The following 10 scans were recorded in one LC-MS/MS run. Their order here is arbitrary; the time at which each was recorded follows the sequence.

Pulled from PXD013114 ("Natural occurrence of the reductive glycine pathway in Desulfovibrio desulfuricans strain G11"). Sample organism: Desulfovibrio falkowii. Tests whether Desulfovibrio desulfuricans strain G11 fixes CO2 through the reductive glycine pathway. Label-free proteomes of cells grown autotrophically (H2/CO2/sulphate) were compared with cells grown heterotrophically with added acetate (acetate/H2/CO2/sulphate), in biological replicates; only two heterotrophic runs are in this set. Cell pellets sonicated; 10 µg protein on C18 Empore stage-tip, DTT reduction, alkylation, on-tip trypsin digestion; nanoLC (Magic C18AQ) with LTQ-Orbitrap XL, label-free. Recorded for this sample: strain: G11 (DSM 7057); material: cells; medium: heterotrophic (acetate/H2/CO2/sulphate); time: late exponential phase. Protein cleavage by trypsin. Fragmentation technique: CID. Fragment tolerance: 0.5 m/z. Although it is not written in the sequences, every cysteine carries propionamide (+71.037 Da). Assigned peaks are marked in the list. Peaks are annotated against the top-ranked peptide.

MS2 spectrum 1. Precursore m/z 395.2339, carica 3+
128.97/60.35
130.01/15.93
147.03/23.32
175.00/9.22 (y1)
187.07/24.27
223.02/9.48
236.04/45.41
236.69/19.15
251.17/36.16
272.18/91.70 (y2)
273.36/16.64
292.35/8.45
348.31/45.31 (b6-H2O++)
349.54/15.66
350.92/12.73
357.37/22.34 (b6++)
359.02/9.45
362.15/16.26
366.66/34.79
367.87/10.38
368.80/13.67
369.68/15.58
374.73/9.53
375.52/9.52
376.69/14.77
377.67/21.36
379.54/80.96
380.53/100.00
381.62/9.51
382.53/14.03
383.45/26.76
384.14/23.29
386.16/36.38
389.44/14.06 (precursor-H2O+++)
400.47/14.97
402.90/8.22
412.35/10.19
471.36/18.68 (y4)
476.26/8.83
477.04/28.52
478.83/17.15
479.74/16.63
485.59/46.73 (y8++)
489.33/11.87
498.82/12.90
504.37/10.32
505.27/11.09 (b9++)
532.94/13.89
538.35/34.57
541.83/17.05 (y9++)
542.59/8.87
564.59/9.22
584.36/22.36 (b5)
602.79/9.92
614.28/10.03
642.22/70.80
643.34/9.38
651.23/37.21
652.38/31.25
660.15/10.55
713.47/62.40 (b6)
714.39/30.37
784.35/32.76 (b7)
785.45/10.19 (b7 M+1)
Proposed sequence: TLRVNEAKPR (secure)
Eluted at 21.1 min

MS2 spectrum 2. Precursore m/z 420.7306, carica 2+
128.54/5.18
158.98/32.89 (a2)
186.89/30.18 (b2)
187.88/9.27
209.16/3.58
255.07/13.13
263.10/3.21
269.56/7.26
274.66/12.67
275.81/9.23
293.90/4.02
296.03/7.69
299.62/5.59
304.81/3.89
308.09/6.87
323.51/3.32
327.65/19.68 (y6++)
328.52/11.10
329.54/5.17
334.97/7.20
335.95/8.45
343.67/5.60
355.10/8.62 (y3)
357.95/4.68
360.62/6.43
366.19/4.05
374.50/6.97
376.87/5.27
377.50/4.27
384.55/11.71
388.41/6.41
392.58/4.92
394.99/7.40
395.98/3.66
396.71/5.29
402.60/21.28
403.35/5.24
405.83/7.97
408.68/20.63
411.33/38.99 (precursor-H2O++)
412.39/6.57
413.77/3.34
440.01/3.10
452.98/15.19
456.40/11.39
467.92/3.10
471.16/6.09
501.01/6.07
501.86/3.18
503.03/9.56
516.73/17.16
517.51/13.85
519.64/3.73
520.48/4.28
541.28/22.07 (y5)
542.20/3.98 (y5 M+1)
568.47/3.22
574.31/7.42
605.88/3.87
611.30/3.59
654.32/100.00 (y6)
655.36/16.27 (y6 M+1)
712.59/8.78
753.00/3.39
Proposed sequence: SVIDAHAK (probable)
Eluted at 10.2 min

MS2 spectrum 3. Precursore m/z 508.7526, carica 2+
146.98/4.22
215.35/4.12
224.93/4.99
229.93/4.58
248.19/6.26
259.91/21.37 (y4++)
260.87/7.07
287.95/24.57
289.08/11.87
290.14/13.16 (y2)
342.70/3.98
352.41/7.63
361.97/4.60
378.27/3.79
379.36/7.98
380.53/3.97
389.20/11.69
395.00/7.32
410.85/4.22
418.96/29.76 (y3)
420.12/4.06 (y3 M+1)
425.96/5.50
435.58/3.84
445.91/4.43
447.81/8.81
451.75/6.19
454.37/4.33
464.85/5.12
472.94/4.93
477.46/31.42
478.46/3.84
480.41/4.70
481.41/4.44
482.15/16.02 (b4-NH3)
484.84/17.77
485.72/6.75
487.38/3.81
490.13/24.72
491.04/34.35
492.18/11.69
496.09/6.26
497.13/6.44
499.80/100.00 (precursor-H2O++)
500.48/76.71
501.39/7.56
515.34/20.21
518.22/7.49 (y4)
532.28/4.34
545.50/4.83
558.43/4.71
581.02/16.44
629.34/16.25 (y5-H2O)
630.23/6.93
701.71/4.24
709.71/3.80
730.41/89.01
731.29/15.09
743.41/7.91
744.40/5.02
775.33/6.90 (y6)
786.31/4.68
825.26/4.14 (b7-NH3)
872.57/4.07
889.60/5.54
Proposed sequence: QIQEVEDR (probable)
Eluted at 14.8 min

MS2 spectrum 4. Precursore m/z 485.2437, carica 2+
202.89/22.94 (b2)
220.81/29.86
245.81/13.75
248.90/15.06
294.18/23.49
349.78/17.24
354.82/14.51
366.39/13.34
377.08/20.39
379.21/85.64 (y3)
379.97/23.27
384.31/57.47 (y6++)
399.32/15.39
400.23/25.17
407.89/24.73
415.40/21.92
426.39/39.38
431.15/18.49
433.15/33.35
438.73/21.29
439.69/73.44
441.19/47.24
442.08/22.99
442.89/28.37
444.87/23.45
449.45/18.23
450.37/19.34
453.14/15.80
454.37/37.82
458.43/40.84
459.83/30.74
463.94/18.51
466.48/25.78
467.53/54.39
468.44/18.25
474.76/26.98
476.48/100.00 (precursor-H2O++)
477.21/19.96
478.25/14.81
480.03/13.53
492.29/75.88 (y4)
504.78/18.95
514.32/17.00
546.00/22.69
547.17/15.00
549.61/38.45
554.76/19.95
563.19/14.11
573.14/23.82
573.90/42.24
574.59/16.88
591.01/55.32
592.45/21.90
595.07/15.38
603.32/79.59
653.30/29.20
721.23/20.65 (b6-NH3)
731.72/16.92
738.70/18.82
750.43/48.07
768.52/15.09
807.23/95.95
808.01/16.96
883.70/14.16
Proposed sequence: SDFQIFGR (secure)
Eluted at 89.3 min

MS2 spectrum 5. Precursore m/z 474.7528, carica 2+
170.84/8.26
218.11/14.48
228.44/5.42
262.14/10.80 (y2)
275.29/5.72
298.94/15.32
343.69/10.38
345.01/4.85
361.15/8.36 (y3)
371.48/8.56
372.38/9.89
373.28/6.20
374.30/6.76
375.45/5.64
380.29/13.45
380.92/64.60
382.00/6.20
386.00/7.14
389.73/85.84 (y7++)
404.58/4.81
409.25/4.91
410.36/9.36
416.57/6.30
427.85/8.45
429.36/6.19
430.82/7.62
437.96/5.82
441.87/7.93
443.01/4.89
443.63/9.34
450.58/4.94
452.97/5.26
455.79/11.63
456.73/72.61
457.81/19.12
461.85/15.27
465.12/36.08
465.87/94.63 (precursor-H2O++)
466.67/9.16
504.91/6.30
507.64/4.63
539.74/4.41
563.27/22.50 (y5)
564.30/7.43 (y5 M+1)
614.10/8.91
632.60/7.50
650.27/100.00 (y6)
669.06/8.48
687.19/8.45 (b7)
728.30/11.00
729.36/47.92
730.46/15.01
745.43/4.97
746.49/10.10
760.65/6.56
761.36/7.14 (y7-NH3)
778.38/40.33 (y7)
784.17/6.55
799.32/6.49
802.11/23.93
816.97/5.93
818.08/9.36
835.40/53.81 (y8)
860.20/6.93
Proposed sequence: LGQSTTVDK (secure)
Eluted at 8.8 min

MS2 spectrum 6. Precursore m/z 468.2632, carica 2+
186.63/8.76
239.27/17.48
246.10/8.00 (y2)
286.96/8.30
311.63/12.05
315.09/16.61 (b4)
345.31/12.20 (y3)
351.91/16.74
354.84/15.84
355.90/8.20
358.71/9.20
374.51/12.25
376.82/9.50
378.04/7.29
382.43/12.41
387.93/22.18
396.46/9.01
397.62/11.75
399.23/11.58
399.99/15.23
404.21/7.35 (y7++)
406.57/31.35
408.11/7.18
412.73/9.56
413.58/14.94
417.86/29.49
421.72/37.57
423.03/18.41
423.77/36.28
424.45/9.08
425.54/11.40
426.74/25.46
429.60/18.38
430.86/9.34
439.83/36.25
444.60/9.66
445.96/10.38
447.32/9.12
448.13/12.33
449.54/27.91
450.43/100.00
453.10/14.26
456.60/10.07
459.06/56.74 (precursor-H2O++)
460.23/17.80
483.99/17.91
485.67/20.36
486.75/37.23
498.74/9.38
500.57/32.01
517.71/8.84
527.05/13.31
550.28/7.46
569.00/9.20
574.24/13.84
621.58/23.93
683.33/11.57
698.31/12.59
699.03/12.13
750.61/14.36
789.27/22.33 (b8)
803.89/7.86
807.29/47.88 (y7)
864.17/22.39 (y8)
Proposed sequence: AGGEYLVVK (secure)
Eluted at 45.8 min

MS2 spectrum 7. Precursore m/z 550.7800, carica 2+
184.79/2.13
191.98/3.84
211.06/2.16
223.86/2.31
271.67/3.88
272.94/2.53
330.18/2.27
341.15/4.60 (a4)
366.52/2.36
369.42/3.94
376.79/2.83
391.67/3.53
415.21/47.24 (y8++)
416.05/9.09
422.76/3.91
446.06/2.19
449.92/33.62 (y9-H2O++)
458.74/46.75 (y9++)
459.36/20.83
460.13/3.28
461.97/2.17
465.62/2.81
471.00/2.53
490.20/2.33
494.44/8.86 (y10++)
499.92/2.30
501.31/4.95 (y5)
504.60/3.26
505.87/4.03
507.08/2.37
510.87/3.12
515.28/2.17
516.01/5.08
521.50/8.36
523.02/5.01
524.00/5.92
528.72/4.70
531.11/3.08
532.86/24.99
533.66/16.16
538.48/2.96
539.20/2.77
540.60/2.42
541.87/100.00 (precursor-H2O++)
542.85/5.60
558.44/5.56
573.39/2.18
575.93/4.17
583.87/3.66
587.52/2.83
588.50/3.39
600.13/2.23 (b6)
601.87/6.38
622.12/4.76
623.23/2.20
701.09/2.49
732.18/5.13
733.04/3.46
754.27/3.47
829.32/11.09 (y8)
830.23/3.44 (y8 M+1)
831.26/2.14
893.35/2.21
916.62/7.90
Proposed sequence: LASPCGPTAGR (secure)
Eluted at 18.1 min

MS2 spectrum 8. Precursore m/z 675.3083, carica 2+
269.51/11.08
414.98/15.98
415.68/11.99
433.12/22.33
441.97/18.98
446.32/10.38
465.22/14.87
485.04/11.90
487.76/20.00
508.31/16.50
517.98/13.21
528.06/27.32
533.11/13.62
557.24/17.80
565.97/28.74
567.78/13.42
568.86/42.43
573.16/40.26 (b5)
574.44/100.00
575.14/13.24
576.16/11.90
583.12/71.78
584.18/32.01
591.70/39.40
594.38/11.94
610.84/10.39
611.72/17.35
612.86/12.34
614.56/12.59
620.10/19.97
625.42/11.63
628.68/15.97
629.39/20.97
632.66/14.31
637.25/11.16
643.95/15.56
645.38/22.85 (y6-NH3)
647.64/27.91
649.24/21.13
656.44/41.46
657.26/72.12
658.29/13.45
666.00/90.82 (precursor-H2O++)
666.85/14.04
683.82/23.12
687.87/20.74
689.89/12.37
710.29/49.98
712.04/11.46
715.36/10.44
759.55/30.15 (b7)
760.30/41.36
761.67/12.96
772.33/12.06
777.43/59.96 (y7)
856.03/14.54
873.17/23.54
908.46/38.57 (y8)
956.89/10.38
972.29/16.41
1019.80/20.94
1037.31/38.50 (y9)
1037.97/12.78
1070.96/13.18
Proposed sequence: LAQEMDANTNSR (secure)
Eluted at 15.7 min

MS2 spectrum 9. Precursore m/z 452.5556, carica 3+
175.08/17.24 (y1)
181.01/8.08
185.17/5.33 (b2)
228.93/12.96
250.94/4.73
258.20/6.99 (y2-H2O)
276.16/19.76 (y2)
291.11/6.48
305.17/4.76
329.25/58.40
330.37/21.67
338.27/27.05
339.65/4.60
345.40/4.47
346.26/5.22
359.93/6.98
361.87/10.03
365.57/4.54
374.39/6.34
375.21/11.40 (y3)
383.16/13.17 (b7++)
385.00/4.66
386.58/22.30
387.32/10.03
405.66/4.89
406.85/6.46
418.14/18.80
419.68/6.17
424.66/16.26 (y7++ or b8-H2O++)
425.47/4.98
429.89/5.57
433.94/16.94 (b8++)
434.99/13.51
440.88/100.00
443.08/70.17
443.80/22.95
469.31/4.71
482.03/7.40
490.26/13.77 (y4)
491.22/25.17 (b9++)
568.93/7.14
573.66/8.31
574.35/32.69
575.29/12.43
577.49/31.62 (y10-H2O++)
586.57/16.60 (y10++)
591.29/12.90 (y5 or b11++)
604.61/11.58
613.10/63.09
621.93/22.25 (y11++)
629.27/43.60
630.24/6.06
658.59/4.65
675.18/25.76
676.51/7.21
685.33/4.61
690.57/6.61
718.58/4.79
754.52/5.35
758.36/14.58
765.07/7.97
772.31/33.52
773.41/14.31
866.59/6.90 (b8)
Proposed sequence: IADHAEQTDVTR (secure)
Eluted at 12.1 min

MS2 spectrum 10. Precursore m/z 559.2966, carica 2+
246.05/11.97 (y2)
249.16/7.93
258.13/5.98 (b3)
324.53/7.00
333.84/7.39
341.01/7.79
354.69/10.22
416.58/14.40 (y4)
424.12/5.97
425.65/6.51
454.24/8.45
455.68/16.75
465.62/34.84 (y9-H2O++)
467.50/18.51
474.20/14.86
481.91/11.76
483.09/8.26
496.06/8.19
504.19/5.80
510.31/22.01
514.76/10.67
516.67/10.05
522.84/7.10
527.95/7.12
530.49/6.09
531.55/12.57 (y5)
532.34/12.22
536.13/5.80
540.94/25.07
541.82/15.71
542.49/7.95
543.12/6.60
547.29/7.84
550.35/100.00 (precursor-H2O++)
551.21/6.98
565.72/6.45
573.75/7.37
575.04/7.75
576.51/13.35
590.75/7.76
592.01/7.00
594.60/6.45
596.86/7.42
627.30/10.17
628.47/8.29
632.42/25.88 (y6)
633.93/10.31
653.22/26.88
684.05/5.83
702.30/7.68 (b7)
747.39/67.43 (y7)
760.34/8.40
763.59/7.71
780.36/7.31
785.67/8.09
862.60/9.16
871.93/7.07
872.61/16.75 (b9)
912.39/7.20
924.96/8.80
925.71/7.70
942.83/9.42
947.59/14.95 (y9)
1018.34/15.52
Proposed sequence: VASIDTDVAAR (secure)
Eluted at 35.1 min